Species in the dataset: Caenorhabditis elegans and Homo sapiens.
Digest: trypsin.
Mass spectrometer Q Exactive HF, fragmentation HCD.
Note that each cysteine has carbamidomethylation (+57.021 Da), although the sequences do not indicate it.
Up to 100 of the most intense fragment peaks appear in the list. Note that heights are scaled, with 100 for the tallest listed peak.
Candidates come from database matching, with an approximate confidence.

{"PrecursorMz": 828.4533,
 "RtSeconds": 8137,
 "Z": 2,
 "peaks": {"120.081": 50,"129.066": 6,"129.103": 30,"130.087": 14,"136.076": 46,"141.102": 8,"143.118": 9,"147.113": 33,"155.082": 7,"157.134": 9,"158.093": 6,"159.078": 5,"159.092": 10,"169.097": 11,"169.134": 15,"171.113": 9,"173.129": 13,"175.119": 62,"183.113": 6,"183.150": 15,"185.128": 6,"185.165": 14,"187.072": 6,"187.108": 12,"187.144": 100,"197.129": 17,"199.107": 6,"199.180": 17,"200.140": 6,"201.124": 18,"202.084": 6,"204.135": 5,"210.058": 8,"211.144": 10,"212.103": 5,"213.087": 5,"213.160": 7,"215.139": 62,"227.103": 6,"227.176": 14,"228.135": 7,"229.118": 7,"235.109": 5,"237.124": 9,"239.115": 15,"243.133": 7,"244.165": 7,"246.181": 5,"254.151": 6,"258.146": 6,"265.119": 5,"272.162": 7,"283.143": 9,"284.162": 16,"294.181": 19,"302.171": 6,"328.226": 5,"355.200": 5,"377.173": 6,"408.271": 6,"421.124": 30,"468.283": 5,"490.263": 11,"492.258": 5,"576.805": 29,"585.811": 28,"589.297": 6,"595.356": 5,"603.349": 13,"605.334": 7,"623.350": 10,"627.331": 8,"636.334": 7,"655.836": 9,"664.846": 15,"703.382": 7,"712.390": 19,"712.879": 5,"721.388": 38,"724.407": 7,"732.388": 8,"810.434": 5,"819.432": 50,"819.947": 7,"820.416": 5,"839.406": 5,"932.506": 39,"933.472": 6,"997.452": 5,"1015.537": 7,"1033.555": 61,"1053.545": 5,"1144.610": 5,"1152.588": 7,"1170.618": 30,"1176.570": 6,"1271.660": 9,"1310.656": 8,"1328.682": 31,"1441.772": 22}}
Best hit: TILGTHTLSEILSDR
Match confidence: confident, 99%
Close rivals: none found
Modified residues: none
Theoretical neutral mass: 1654.8890 Da
Mass error: +1.8 ppm
Share of listed intensity explained: 61%
Backbone bonds with an ion: 11 of 14
Protein match: Stomatin-1 (sto-1, Q19200)
Position in protein: 162-176
Taxon: Caenorhabditis elegans
Observed mass: 1654.892 Da
Residues whose order the peaks leave open: T1-I2, L12-D14
Fragment ions: 187.14 (a2) | 215.14 (b2) | 175.12 (y1) | 1033.56 (y9) | 819.43 (y7) | 932.51 (y8) | 721.39 (y13^2) | 1328.68 (y12) | 1170.62 (y10) | 576.81 (y10-H2O^2) | 585.81 (y10^2) | 1441.77 (y13) | 712.39 (y13-H2O^2) | 201.12 (internal LS) | 197.13 (b2-H2O) | 199.18 (internal IL-CO) | 284.16 (internal TLS-H2O) | 239.12 (internal TH) | 664.85 (y12^2) | 227.18 (internal IL) | 173.13 (internal LS-CO) | 603.35 (y5) | 490.26 (y4) | 623.35 (b6) | 655.84 (y12-H2O^2) | 143.12 (internal LG-CO) | 171.11 (internal LG) | 1271.66 (y11) | 732.39 (y6) | 627.33 (y11-H2O^2) | 724.41 (b7) | 272.16 (internal LGT) | 819.95 (precursor-NH3^2) | 636.33 (y11^2) | 1015.54 (y9-H2O) | 243.13 (internal EI) | 183.11 (internal LS-H2O) | 302.17 (internal TLS) | 254.15 (internal LGT-H2O) | 158.09 (y1-NH3) | 468.28 (b5-H2O) | 595.36 (a6) | 159.08 (internal GT) | 712.88 (y13-NH3^2) | 328.23 (b3)